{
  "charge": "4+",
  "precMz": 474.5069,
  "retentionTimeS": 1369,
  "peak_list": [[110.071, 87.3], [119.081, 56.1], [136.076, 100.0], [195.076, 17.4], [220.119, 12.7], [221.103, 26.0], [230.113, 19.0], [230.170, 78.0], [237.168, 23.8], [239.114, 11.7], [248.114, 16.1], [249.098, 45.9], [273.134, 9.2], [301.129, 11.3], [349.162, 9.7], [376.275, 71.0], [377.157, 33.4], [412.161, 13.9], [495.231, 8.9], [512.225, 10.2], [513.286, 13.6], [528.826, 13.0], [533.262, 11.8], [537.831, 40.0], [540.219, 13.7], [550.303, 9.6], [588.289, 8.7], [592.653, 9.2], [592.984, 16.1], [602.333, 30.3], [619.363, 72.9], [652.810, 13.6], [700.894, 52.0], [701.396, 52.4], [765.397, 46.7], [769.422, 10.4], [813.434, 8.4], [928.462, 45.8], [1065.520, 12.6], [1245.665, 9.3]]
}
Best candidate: TQQHYYEK(tmt)DPK(tmt) (0.99)
Chemical formula: C80[13C]8H133N19[15N]2O25; Monoisotopic mass: 1893.9991 Da; Error: -0.3 ppm; Explained intensity: 66%; Backbone bonds with an ion: 7 of 10; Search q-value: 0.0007; Neutral mass: 1893.998 Da; Order not shown by the fragments: T1-Q2, E7-D9
Peaks accounted for:
immonium Y: 136.076
immonium H: 110.071
cleaved tag: 230.170
y6^2: 619.363
y1: 376.275
y7^2 M+1: 701.396
y7^2: 700.894
internal YEK(tmt)D: 765.397
y5^2: 537.831
internal EK(tmt)D: 602.333
y2^2: 237.168
b2: 230.113
y8^3: 513.286
y5-H2O^2: 528.826
b4-H2O^2: 239.114
internal HY: 301.129
y8^2: 769.422
internal HY-CO: 273.134
b4: 495.231
internal YYEK(tmt): 813.434

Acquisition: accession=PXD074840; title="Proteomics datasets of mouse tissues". Sample from Mus musculus. Conditions of this sample: strain: C57BL/6N; sex: male and female mixed in TMT set. The protease used was trypsin. Measured on Orbitrap Exploris 240 (HCD).